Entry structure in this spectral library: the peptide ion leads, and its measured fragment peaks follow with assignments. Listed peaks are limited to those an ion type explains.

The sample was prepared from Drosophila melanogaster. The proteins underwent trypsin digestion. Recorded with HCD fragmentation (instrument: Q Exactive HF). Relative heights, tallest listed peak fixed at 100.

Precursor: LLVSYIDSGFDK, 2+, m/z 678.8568
120.081 | 18 imm(F)
129.103 | 5 y1-H2O
130.087 | 3 y1-NH3
136.076 | 61 imm(Y)
147.114 | 5 y1
185.165 | 9 int(LV-CO)
187.108 | 4 int(VS)
199.181 | 100 a2
213.160 | 4 int(LV)
223.107 | 4 int(SY-CO)
227.176 | 90 b2
251.103 | 5 int(SY)
262.141 | 4 y2
326.244 | 5 b3
346.176 | 14 int(SYI-H2O)
364.187 | 3 int(SYI)
409.208 | 4 y3
466.231 | 11 y4
535.249 | 3 y5-H2O
553.263 | 32 y5
668.289 | 21 y6
669.850 | 7 p-H2O++
781.375 | 19 y7
944.435 | 25 y8
1031.471 | 54 y9
1112.526 | 4 y10-H2O
1130.539 | 47 y10
Confidence: confident, 99%

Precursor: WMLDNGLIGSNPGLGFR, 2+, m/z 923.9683
159.092 | 14 imm(W)
175.119 | 11 y1
229.118 | 4 int(LD)
285.156 | 3 int(NGL)
290.133 | 33 a2
318.126 | 18 b2
379.208 | 13 y3
431.210 | 4 b3
549.317 | 3 y5
629.333 | 3 y6-NH3
643.255 | 3 b5-NH3
646.366 | 40 y6
700.276 | 15 b6-NH3
760.404 | 12 y7
813.371 | 4 b7-NH3
847.440 | 13 y8
904.463 | 100 y9
1017.548 | 75 y10
1130.637 | 12 y11
1187.648 | 26 y12
1301.699 | 23 y13
1416.719 | 22 y14
1529.820 | 25 y15
1660.856 | 3 y16
Confidence: confident, 99%

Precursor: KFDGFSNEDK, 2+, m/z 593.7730
84.045 | 2 imm(E-H2O)
84.081 | 100 imm(K-NH3)
87.056 | 2 imm(N)
88.040 | 1 imm(D)
101.108 | 6 a1
102.056 | 2 imm(E)
120.081 | 17 imm(F)
129.103 | 80 y1-H2O
130.087 | 14 y1-NH3
147.113 | 20 y1
258.161 | 2 b2-H2O
259.145 | 1 b2-NH3
262.140 | 14 y2
276.171 | 5 b2
320.123 | 2 int(FDG)
331.125 | 2 int(SNE)
373.175 | 5 y3-H2O
391.193 | 6 b3
505.230 | 4 y4
585.264 | 6 p-NH3++
682.315 | 1 b6
796.353 | 18 b7
893.361 | 1 y8-H2O
894.354 | 4 y8-NH3
911.374 | 22 y8
1040.423 | 5 b9
1058.444 | 19 y9
Confidence: confident, 99%

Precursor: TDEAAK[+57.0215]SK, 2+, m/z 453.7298
74.061 | 65 a1
84.045 | 11 imm(E-H2O)
84.081 | 20 imm(K-NH3)
102.055 | 9 imm(E)
129.103 | 13 y1-H2O
130.086 | 12 y1-NH3
147.113 | 43 y1
189.087 | 53 a2
217.082 | 100 b2
234.145 | 7 y2
245.075 | 6 int(DE)
328.110 | 8 b3-H2O
336.687 | 12 y6-H2O++
346.124 | 7 b3
403.205 | 7 y7++
419.261 | 23 y3
490.298 | 44 y4
561.336 | 59 y5
690.380 | 33 y6
Confidence: probable, 90%